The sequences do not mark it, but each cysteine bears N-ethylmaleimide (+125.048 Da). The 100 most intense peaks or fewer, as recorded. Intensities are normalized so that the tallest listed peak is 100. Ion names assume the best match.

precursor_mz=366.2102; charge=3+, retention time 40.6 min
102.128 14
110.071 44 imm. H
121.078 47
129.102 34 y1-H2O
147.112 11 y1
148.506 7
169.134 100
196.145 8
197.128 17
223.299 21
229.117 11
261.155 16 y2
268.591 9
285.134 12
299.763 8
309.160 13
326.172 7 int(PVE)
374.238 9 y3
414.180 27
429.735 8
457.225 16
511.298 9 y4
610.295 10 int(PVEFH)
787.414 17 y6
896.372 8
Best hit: IPVEFHINK
Certainty: 99%
Other possibilities: n/a
Chemical formula: C52H81N13O13
Error: +1.0 ppm
Intensity explained: 32%
Source protein: 5-hydroxyisourate hydrolase (hiuH, Q8XB75)
Protein positions: 107-115
Protein's organism: Escherichia coli
Precursor neutral mass: 1095.609 Da
Termini: one end was not made by the enzyme

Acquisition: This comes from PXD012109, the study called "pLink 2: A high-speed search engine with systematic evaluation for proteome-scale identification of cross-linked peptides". The sample was taken from Escherichia coli. Sample details: material: periplasmic proteins; medium: M9 medium; mixed: unlabeled and 15N-labeled cells; fraction: 7. Proteolytic enzyme: trypsin. Note that the data were acquired on Q Exactive with HCD fragmentation.